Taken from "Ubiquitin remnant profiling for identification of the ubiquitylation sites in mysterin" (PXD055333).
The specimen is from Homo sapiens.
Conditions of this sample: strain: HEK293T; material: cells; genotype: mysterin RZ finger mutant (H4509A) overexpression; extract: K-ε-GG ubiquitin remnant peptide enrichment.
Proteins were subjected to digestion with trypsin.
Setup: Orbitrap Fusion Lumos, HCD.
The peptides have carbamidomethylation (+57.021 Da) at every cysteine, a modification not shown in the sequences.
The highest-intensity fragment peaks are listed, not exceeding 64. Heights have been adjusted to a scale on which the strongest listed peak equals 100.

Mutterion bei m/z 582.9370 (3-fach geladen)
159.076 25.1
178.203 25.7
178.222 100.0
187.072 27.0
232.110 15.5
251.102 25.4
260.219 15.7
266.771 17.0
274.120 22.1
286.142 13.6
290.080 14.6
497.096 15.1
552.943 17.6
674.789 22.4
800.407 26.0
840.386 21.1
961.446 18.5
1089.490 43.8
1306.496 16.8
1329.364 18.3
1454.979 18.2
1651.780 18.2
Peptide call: DAVLCVECGYK(+114.04)YR 0.90
Monoisotopic mass: 1745.7865 Da; Precursor mass error: +1.5 ppm; Matched intensity: 29%; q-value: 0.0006; Observed mass: 1745.789 Da; Residues whose order the peaks leave open: D1-A2, C5-V6, E7-C8, G9-R13
Matched peaks: a2 at 159.076, b2 at 187.072, b3 at 286.142, y9^2+ at 674.789, y5 at 800.407, y7 at 1089.490